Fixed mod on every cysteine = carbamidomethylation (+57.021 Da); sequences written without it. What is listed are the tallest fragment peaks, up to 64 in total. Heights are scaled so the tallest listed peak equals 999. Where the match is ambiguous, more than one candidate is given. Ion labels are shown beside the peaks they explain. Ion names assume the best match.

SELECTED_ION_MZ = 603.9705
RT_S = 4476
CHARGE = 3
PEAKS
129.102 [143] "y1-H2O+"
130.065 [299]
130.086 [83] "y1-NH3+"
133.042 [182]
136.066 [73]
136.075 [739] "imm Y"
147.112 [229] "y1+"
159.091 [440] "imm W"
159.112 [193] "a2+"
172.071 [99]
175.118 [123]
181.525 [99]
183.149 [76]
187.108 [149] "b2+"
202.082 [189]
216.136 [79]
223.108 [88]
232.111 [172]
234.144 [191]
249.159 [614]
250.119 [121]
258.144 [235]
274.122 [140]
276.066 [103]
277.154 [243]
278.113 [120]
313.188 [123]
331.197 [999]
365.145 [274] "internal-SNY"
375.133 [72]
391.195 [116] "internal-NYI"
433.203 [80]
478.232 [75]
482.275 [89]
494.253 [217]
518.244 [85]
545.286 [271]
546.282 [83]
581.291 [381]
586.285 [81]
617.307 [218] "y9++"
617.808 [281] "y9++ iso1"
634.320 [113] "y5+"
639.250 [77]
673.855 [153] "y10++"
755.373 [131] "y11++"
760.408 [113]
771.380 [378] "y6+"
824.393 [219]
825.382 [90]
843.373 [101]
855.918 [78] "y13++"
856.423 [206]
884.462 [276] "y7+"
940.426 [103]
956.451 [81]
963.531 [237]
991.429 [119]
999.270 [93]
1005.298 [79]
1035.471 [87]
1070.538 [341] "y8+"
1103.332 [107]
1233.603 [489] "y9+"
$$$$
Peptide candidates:
#1 VSNYIYWIHENLMK (confident, 99%)
Chemical formula: C85H124N20O22S
Mass error: -1.3 ppm
Matched intensity: 39%
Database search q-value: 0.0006
Neutral mass: 1808.890 Da
Order not fixed by the main ion series: E10-M13

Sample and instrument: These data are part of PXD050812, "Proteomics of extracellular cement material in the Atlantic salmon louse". The sample analysed here came from Lepeophtheirus salmonis. Sample conditions: material: cement (egg string material); time: adult female; extract: SDS-PAGE gel band at 100 kDa. The enzyme used for digestion was trypsin. Instrument used: Orbitrap Eclipse. Fragmentation used: HCD.